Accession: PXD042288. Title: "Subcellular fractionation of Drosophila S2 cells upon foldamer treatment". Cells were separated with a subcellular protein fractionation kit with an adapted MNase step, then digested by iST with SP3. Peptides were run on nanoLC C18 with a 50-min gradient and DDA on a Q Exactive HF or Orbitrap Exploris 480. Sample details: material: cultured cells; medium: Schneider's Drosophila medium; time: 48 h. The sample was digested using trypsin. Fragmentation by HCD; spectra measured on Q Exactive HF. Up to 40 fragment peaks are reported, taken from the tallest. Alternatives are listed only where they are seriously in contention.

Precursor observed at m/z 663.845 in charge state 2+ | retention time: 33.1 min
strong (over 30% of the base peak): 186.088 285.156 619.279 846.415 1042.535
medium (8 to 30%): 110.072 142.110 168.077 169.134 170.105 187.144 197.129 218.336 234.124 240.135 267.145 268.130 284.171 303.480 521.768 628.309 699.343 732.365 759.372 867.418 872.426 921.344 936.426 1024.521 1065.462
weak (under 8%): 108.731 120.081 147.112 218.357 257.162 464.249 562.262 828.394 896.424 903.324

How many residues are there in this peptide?
The peptide has 12 residues.

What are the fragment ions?
147.112 -> y1 | 284.171 -> y2 | 628.309 -> y5 | 699.343 -> y6 | 846.415 -> y7 | 1042.535 -> y9 | 521.768 -> y9++ | 186.088 -> b2 | 285.156 -> b3 | 828.394 -> y7-H2O | 1024.521 -> y9-H2O | 168.077 -> b2-H2O | 267.145 -> b3-H2O | 268.130 -> b3-NH3 | 464.249 -> b5-NH3 | 257.162 -> a3 | 169.134 -> int. VP-CO | 197.129 -> int. VP | 110.072 -> immonium H | 120.081 -> immonium F

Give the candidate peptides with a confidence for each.
QGVPVFATQDHK
Conf.: very strong
Lower-ranked matches: nothing close

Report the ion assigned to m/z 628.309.
At m/z 628.309: y5, corresponding to the last 5 residues (TQDHK), charge 1+.

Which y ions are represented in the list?
y1, y2, y5, y6, y7 and y9.

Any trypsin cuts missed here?
No site was missed.